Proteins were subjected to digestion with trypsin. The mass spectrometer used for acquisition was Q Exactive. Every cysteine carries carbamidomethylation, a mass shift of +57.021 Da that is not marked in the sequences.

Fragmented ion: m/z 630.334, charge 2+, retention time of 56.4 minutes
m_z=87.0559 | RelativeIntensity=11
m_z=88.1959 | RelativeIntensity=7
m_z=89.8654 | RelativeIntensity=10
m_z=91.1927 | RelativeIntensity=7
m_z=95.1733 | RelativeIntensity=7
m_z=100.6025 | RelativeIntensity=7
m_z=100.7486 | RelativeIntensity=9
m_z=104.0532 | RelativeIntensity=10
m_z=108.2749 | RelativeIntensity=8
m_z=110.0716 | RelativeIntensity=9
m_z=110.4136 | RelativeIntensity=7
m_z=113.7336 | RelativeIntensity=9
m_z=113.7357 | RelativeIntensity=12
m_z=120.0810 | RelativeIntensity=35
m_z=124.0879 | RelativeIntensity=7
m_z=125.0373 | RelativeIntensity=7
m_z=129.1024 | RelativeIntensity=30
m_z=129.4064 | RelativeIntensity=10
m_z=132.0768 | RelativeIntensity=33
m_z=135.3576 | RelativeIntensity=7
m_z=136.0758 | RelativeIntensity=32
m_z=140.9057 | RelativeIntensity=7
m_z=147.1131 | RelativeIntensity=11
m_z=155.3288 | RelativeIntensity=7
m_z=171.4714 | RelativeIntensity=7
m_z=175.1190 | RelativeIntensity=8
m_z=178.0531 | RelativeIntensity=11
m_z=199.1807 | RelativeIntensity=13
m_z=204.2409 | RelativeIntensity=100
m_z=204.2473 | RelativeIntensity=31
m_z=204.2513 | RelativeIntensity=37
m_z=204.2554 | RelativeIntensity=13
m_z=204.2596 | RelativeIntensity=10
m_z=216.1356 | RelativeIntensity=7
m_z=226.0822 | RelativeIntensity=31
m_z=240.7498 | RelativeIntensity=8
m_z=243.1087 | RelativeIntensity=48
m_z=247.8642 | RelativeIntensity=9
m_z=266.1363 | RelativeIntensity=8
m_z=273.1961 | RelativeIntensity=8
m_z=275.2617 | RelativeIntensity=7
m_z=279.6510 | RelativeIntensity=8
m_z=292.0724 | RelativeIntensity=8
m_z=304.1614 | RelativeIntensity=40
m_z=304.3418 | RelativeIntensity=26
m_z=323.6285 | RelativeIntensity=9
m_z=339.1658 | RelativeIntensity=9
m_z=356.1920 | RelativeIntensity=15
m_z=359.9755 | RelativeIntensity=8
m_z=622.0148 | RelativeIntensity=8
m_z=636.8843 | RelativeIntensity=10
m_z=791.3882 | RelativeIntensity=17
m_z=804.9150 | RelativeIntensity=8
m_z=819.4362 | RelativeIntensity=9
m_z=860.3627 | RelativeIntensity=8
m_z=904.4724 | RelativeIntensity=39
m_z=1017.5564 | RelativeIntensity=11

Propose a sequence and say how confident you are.
NQILALSTDER - 99%

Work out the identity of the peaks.
175.12 y1 +R; 304.16 y2 +E; 791.39 y7; 904.47 y8 +L; 1017.56 y9 +I; 243.11 b2 +NQ; 356.19 b3 +I; 226.08 b2-NH3; 339.17 b3-NH3; 87.06 a1

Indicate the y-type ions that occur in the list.
y1, y2, y7, y8 and y9.

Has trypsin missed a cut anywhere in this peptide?
Zero missed sites.